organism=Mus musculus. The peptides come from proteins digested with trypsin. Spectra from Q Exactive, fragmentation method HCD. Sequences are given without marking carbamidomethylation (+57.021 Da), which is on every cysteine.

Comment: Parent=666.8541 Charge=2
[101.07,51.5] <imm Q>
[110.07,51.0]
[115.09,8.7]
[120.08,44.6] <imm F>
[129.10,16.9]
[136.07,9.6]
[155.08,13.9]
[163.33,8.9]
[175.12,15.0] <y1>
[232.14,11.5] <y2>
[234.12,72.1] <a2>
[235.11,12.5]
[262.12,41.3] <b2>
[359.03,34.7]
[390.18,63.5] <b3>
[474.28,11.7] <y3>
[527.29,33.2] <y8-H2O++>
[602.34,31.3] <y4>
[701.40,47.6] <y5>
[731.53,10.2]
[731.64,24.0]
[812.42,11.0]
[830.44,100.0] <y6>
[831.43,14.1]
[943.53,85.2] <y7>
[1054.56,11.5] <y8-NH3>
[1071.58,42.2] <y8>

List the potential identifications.
NFQIEVQK[GG]GR, 99%

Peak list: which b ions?
b2 and b3.